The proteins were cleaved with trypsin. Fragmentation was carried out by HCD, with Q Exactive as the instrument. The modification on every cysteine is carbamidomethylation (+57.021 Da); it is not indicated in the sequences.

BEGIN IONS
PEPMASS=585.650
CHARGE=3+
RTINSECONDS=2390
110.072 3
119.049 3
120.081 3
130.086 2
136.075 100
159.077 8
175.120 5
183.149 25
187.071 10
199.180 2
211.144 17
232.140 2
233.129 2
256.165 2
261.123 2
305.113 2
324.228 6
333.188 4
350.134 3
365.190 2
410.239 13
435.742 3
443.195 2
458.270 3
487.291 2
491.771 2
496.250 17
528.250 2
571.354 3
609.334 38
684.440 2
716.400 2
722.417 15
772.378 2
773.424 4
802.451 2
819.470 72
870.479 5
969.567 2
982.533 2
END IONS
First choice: VQHYPFIPGSGIVQGR
Posterior probability: 0.99
Alternative assignments: none found
Modifications: none
Molecular formula: C81H123N23O21
Calculated monoisotopic mass: 1753.9264 Da
Explained intensity: 34%
Backbone bonds with an ion: 8 of 15
Neutral mass: 1753.928 Da
Residues whose order the peaks leave open: V1-H3, P5-F6, S10-Q14
Fragment assignments:
  110.072 imm H
  120.081 imm F
  136.075 imm Y
  175.120 y1+
  232.140 y2+
  365.190 b3+
  435.742 y9++
  528.250 b4+
  716.400 y7+
  772.378 b6+
  773.424 y8+
  870.479 y9+
  982.533 b8+